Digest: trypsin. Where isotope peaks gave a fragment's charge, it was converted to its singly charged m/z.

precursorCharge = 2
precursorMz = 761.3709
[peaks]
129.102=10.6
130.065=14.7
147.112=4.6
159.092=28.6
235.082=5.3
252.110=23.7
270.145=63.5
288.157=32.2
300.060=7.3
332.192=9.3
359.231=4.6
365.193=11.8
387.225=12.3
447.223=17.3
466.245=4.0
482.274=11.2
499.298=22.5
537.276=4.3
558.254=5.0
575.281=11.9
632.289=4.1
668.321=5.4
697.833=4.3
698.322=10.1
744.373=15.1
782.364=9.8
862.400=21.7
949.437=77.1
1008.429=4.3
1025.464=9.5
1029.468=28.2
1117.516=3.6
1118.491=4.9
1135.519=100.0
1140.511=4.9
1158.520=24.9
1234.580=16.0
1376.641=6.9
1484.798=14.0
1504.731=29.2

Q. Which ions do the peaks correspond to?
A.
ion	m/z
y1 +K	147.11
y3 +NA	332.19
y4 +D	447.22
y5 +Q	575.28
y7 +TW	862.40
y8 +S	949.44
y9 +W	1135.52
y10 +V	1234.58
b3 +SSL	288.16
b4 +V	387.23
y1-H2O	129.10
y5-NH3	558.25
y9-H2O	1117.52
y9-NH3	1118.49
b3-H2O	270.15
a4	359.23
immonium W	159.09

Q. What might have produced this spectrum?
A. SSLVWSTWQDNAK
Assignment confidence: 0.99
Lower-ranked matches: none in contention

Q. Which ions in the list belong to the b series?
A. b3 and b4.